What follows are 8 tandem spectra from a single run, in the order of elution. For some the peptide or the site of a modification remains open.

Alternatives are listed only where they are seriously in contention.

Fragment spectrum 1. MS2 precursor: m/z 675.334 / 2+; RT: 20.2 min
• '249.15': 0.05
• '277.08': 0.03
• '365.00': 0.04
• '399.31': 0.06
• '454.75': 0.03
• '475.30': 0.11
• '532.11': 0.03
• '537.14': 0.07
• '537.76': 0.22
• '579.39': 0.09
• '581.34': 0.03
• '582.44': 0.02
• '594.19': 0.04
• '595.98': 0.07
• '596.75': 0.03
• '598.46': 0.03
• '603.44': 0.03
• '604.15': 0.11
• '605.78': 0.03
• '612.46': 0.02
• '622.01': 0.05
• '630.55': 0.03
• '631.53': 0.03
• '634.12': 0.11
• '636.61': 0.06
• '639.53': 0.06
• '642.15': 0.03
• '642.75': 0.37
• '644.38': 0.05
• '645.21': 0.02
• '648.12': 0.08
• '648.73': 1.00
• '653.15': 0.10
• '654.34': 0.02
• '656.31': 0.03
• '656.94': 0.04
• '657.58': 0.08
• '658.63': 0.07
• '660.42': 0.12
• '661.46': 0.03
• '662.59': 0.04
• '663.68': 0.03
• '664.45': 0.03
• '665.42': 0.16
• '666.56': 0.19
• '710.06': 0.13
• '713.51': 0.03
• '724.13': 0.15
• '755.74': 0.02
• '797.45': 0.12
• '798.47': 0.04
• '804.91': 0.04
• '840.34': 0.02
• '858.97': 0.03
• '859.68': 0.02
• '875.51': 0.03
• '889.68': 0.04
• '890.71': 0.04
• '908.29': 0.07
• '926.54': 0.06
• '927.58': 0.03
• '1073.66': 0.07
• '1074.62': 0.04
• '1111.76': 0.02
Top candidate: YIFEHK[Carbamidomethyl]GNER
Confidence in the match: 0.40
Alternative assignments: YIFEHKGNE[Carbamidomethyl]R, probability 0.25; YIFEH[Carbamidomethyl]KGNER, probability 0.05
Ions assigned for the leading candidate: 249.15 -> a2+ | 399.31 -> y6++ | 475.30 -> y4+ | 579.39 -> b9-H2O++ | 660.42 -> y5+ | 661.46 -> y5+ iso1 | 666.56 -> prec-H2O++ | 797.45 -> y6+ | 798.47 -> y6+ iso1 | 875.51 -> b6+ | 926.54 -> y7+ | 927.58 -> y7+ iso1 | 1073.66 -> y8+ | 1074.62 -> y8+ iso1

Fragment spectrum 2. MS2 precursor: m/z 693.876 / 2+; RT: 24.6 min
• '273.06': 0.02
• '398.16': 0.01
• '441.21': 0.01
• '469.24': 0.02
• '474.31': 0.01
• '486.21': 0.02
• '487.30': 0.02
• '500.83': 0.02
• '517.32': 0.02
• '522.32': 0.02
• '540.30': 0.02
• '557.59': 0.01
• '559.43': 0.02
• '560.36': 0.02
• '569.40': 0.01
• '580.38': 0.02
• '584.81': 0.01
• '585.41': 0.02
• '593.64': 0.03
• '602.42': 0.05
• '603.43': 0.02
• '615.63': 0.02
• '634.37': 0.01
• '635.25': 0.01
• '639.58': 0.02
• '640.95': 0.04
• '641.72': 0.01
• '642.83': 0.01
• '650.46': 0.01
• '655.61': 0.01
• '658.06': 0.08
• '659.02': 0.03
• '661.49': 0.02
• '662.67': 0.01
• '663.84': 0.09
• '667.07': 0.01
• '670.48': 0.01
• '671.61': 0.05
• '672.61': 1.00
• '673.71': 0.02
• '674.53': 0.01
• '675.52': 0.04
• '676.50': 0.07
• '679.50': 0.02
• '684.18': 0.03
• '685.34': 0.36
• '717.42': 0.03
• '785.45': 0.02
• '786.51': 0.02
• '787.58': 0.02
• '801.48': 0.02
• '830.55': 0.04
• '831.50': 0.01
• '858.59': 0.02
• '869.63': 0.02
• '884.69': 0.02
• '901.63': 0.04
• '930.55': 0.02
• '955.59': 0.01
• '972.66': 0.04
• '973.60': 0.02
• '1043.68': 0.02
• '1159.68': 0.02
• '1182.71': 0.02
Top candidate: SNAAAAALDKK[Carbamyl]QR
Confidence in the match: 0.80
Alternative assignments: SNAAAAALDK[Carbamyl]KQR, probability 0.10
Ions assigned for the leading candidate: 469.24 -> b6-NH3+ | 522.32 -> y9++ | 540.30 -> b7-NH3+ | 593.64 -> y11++ | 602.42 -> y4+ | 603.43 -> y4+ iso1 | 685.34 -> prec-H2O++ | 717.42 -> y5+ | 830.55 -> y6+ | 831.50 -> y6+ iso1 | 901.63 -> y7+ | 972.66 -> y8+ | 973.60 -> y8+ iso1

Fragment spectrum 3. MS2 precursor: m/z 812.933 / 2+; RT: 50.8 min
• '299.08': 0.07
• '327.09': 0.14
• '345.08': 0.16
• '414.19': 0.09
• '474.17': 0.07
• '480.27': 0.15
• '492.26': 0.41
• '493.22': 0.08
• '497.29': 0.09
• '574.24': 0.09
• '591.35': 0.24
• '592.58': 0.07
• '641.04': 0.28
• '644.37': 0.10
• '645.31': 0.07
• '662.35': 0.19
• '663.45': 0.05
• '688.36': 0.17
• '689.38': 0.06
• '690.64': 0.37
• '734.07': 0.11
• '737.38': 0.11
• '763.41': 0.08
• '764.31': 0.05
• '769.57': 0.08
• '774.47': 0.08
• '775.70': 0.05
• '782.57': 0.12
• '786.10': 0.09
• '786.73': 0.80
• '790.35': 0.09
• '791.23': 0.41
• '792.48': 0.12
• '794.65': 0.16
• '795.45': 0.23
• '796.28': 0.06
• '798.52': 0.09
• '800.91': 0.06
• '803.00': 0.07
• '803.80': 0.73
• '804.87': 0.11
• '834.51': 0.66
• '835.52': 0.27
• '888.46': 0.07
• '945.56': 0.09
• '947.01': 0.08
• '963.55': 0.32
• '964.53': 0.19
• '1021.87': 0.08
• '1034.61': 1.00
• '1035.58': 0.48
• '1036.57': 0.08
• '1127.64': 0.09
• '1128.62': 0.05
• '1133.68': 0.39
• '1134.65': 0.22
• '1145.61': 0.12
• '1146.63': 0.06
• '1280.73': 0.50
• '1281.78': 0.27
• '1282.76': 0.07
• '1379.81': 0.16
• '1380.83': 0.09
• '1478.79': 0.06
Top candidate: [Carbamidomethyl]-TSVFVAEPKESFVK
Confidence in the match: 0.85
Alternative assignments: none found
Calculated monoisotopic mass: 1623.8508 Da
Intensity explained: 69%
Ions assigned: 327.09 -> b3-H2O+ | 345.08 -> b3+ | 474.17 -> b4-H2O+ | 480.27 -> y4+ | 492.26 -> b4+ | 493.22 -> b4+ iso1 | 591.35 -> b5+ | 641.04 -> y11++ | 644.37 -> b6-H2O+ | 662.35 -> b6+ | 663.45 -> b6+ iso1 | 690.64 -> y12++ or b12++ | 734.07 -> y13++ | 737.38 -> y6+ | 763.41 -> a7+ | 774.47 -> b7-NH3+ | 803.80 -> prec-H2O++ | 834.51 -> y7+ | 835.52 -> y7+ iso1 | 888.46 -> b8+ | 945.56 -> y8-H2O+ | 963.55 -> y8+ | 964.53 -> y8+ iso1 | 1034.61 -> y9+ | 1035.58 -> y9+ iso1 | 1127.64 -> b10-H2O+ | 1133.68 -> y10+ | 1134.65 -> y10+ iso1 | 1145.61 -> b10+ | 1146.63 -> b10+ iso1 | 1280.73 -> y11+ | 1281.78 -> y11+ iso1 | 1379.81 -> y12+ | 1380.83 -> y12+ iso1 | 1478.79 -> b13+

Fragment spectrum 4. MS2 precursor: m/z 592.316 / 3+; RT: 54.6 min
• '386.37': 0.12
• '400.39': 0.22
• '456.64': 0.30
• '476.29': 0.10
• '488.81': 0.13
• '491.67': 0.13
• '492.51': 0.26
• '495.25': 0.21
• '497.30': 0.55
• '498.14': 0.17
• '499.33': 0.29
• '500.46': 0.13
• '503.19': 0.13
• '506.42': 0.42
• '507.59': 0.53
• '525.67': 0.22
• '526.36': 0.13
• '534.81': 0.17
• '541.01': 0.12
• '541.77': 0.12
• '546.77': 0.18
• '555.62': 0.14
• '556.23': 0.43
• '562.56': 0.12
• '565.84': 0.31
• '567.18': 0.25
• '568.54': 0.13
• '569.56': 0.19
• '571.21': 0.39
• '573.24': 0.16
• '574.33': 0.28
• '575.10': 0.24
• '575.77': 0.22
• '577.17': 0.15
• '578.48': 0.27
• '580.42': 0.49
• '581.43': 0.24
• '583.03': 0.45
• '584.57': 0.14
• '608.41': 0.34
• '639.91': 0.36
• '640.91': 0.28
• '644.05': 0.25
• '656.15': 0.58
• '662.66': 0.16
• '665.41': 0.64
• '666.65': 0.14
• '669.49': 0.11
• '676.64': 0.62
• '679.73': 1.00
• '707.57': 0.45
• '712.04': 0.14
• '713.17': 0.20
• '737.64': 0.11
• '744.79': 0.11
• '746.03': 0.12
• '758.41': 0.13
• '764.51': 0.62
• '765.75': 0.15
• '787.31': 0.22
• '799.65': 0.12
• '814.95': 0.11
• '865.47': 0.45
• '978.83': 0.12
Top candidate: unassigned

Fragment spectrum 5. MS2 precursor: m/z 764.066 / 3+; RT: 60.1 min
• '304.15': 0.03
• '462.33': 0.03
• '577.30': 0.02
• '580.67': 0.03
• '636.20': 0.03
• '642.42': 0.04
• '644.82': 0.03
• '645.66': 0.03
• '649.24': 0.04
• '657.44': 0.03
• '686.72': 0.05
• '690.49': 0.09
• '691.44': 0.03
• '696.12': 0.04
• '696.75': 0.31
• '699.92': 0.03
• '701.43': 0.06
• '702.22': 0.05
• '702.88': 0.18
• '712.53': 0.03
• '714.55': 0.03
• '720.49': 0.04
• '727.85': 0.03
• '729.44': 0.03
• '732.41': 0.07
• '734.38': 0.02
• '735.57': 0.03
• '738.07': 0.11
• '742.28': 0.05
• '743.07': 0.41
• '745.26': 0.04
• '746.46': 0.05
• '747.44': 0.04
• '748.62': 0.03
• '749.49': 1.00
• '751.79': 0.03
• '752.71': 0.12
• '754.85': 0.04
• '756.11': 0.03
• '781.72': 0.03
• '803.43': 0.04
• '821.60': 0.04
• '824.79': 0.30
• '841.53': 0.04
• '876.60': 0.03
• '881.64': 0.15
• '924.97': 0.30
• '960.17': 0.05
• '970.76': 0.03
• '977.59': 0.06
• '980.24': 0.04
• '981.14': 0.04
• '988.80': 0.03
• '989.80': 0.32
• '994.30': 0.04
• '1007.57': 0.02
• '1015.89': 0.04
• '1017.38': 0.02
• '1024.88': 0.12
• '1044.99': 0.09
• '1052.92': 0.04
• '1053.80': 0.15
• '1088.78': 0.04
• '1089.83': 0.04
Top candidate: IEAQNRPFDAK[Carbamyl]TSVFVAEPK
Confidence in the match: 0.35
Alternative assignments: none found
Ions assigned: 657.44 -> b11++ | 690.49 -> y6+ | 691.44 -> y6+ iso1 | 876.60 -> y8+ | 924.97 -> y16++ | 977.59 -> y9+ | 1024.88 -> y18++

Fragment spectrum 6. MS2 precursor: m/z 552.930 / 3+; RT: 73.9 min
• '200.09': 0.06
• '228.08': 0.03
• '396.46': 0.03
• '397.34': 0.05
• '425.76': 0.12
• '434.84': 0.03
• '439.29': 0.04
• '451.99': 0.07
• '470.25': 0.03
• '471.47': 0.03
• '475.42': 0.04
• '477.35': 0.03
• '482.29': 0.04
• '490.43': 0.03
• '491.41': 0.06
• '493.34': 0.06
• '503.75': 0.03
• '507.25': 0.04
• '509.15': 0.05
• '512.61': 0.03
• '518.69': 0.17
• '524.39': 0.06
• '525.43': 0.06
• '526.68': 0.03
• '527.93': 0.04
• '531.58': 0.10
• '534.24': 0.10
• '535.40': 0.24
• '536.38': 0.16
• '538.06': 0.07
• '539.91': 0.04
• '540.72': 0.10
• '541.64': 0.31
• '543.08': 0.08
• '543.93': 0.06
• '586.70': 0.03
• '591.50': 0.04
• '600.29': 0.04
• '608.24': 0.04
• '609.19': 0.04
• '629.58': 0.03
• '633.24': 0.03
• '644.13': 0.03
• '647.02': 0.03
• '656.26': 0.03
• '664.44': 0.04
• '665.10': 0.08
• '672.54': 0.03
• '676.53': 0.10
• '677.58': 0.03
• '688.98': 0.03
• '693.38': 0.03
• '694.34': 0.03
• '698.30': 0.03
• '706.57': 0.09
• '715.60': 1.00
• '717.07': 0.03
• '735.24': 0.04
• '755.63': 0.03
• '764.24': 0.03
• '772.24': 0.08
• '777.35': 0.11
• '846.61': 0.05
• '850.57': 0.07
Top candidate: NLTEEMAGLDETIAK and a sodium ion in place of a proton (+21.982 Da), position not fixed by the fragments
Confidence in the match: 0.90
Alternative assignments: none found
Ions assigned: 228.08 -> b2+ | 425.76 -> y8-H2O++ | 698.30 -> y6+ | 706.57 -> y13-H2O++ | 715.60 -> y13++

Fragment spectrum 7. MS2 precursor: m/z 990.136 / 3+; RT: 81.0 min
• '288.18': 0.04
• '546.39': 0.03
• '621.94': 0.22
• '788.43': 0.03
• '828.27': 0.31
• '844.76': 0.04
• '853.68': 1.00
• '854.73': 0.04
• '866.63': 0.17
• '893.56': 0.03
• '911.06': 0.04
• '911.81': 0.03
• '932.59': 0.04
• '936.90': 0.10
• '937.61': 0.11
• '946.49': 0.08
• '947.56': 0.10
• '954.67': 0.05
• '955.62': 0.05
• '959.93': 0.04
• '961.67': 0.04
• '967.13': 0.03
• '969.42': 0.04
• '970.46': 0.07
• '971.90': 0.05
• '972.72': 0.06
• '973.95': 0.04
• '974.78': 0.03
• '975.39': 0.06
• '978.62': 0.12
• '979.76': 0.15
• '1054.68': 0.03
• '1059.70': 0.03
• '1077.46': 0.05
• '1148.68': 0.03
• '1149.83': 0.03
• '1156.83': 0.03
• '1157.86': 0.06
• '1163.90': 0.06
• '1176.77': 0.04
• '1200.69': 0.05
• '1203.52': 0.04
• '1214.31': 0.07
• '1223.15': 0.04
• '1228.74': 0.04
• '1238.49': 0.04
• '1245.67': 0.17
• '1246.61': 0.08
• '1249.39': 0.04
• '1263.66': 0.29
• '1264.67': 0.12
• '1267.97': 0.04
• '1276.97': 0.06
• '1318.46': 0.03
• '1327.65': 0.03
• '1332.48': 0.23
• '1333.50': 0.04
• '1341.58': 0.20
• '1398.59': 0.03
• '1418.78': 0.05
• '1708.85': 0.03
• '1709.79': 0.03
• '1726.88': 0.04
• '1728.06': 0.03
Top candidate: ELEDRFASEAN[Deamidated]GYQDNIARLEEEIR
Confidence in the match: 0.40
Alternative assignments: none found
Ions assigned: 288.18 -> y2+ | 546.39 -> y4+ | 621.94 -> y10++ | 788.43 -> y6+ | 828.27 -> y21+++ | 853.68 -> y14++ | 866.63 -> y22+++ | 911.06 -> y15++ | 937.61 -> y16-H2O++ | 946.49 -> y16++ | 947.56 -> y24+++ | 1054.68 -> y18++ | 1077.46 -> b9+ | 1148.68 -> b10+ | 1245.67 -> b11-H2O+ | 1263.66 -> b11+ | 1264.67 -> b11+ iso1 | 1332.48 -> b23-H2O++ or b23-NH3++ | 1341.58 -> b23++ | 1726.88 -> b15+ | 1728.06 -> b15+ iso1

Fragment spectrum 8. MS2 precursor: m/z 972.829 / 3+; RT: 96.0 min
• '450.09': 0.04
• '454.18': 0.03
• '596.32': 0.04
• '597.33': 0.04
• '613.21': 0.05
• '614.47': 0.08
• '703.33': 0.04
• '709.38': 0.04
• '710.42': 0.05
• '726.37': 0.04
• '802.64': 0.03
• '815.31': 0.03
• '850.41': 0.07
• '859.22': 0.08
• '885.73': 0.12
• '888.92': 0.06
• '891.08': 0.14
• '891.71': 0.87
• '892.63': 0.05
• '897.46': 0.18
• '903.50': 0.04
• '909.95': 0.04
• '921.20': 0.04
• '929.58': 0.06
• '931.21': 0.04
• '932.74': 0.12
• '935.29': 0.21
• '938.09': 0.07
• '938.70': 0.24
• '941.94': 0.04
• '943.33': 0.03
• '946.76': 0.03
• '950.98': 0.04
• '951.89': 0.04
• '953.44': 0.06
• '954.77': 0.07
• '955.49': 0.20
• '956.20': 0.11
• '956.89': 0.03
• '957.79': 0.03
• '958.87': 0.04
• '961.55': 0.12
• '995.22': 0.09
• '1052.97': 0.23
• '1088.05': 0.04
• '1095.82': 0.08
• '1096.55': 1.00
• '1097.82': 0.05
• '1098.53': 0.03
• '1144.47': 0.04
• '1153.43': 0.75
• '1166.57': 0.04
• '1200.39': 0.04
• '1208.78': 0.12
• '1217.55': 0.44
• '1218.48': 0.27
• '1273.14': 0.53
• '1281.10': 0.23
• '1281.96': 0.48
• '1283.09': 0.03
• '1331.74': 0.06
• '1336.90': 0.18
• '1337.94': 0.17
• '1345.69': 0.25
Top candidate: NLQQEISD[Carbamidomethyl]LTEQIAEGGKHIHELEK
Confidence in the match: 0.10
Alternative assignments: NLQQEISDLTEQIAEGGKH[Carbamidomethyl]IHELEK, probability 0.05; NLQQEISDLTEQIAEGGKHIH[Carbamidomethyl]ELEK, probability 0.05; NLQQEISDLTEQIAEGGK[Carbamidomethyl]HIHELEK, probability 0.05
Ions assigned for the leading candidate: 596.32 -> b5-NH3+ | 613.21 -> b5+ | 709.38 -> b6-NH3+ | 726.37 -> b6+ | 885.73 -> b15++ | 897.46 -> y23+++ | 909.95 -> y16++ | 1052.97 -> y18++ | 1096.55 -> y19++ | 1098.53 -> b9+ | 1217.55 -> y21++ | 1281.10 -> y22++

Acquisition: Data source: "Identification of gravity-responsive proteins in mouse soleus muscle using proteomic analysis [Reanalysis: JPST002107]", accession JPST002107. Species sampled: Mus musculus. Sample details: strain: C57BL/6J; material: soleus muscle; treatment: hindlimb unloading. Digestion enzyme: trypsin. Mass spectrometer: LTQ Orbitrap Elite. Fragment masses are of low resolution, good to about 0.5 m/z.